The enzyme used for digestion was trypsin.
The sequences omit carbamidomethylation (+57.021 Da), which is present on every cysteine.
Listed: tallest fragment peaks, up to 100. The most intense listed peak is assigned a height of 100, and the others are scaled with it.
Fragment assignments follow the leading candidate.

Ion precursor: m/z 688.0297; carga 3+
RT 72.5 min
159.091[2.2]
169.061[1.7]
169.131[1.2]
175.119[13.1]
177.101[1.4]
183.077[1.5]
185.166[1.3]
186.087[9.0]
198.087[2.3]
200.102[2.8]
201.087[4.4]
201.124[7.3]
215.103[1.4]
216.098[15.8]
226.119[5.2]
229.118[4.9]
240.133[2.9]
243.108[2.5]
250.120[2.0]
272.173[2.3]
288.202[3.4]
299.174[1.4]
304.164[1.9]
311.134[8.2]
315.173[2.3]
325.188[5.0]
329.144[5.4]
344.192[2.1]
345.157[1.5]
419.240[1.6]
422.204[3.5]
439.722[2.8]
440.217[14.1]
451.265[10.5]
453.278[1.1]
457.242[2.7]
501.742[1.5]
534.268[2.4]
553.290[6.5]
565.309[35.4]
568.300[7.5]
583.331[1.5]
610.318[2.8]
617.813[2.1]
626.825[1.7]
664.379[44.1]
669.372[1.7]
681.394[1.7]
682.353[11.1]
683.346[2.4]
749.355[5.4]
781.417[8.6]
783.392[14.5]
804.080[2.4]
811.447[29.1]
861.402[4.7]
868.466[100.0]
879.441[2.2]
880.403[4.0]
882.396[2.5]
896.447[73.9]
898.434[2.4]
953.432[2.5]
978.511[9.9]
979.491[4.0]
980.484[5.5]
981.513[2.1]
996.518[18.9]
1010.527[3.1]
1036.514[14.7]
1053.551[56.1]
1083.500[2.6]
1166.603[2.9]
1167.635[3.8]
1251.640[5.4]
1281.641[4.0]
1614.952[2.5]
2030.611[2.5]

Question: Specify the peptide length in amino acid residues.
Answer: 18 amino acid residues.

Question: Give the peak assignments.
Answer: {"y1 +R": 175.12, "y2 +L": 288.20, "y3 +Y": 451.27, "y4 +N": 565.31, "y5 +V": 664.38, "y6 +F": 811.45, "y7 +G": 868.47, "y8 +Q": 996.52, "y9 +G": 1053.55, "y11 +DI": 1281.64, "b2 +(ac)-AS": 201.09, "b3 +Q": 329.14, "b4 +K": 457.24, "b6 +PQ": 682.35, "b7 +V": 781.42, "b8 +D": 896.45, "b12": 1251.64, "y8-NH3": 979.49, "y9-NH3": 1036.51, "b2-H2O": 183.08, "b3-H2O": 311.13, "b4-NH3": 440.22, "b8-H2O++": 439.72, "b12-NH3++": 617.81, "b16-NH3++": 879.44, "internal GQ": 186.09, "internal SQ-H2O": 198.09, "internal DI-CO": 201.12, "internal VD": 215.10, "internal SQ": 216.10, "internal PQ": 226.12, "internal DI": 229.12, "internal GQG": 243.11, "internal IGQ": 299.17, "internal GFV": 304.16, "internal PQV": 325.19, "internal SQK": 344.19, "internal KPQV": 453.28, "internal PQVDIG": 610.32}

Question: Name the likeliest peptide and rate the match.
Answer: (ac)-ASQKPQVDIGQGFVNYLR, near certain, 99%
Probable co-eluting peptide: KENFSFESIVMNTDFPR, 3+, precursor 687.66. Ions: y2 272.17, y3 419.24, y4 534.27, y6 749.36, y7 880.40, b7 882.40